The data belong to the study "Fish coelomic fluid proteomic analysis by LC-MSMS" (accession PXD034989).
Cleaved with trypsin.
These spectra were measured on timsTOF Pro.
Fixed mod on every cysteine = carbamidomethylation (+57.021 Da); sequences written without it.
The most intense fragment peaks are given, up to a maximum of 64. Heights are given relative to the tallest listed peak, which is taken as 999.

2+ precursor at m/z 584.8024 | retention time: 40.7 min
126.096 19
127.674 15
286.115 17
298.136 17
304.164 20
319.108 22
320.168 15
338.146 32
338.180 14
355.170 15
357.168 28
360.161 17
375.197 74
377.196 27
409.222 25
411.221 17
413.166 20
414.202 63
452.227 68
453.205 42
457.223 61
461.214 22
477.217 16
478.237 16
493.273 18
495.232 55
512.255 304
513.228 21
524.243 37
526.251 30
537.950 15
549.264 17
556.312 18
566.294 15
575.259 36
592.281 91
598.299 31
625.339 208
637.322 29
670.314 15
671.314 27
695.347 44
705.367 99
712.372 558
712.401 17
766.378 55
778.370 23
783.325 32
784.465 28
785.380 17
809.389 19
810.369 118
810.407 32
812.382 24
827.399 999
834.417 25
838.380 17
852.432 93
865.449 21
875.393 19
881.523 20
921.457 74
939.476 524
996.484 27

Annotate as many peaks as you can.
- 304.16: y2
- 375.20: y3
- 512.26: y4
- 625.34: y5
- 712.37: y6
- 827.40: y7
- 414.20: y7++
- 457.22: b4
- 495.23: y4-NH3
- 695.35: y6-NH3
- 809.39: y7-H2O
- 810.37: y7-NH3
- 526.25: b5-H2O
- 320.17: SIH-H2O internal
- 338.15: HAE internal
- 338.18: SIH internal
- 453.21: DSIH internal

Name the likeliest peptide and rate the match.
  DLIDSIHAER, probability 0.99

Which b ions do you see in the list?
b4.

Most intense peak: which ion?
Assignment for m/z 827.399: y7, i.e. the last 7 residues (DSIHAER), charge 1+.

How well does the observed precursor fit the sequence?
Error +1.6 ppm vs. calculated m/z 584.8015.

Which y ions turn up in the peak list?
y2, y3, y4, y5, y6 and y7.